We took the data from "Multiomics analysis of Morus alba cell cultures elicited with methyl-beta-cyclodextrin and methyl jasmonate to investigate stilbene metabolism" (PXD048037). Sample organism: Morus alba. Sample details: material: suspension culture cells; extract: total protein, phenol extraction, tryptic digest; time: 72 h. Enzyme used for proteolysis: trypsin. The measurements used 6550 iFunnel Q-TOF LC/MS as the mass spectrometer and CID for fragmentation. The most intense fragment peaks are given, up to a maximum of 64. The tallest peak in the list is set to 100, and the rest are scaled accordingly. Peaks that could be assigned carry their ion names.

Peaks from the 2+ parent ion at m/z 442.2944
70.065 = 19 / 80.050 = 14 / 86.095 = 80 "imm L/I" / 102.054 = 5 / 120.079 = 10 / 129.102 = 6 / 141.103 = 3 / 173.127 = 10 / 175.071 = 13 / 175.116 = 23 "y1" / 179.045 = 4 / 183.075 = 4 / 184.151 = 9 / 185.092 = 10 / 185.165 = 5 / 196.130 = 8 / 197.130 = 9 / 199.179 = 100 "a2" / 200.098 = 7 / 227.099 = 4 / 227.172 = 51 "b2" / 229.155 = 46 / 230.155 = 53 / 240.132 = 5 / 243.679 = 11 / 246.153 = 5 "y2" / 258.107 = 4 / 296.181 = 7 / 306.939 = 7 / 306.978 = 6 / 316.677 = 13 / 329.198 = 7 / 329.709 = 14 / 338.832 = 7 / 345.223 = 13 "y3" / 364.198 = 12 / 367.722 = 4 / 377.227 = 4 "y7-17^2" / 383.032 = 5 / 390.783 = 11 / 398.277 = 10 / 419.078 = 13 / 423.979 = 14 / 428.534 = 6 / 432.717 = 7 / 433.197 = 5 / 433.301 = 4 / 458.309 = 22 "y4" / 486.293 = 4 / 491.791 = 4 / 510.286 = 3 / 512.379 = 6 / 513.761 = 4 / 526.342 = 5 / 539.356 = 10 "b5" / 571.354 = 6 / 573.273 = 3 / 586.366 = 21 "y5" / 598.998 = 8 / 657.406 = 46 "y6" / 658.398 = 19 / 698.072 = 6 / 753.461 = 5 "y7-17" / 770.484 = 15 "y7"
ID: LLAQIVAR (confidence 0.90)
Theoretical neutral mass: 882.5651 Da | Precursor error: +10.4 ppm | Bonds covered: 7 of 7 | Neutral mass: 882.574 Da | Stretches of unproven order: none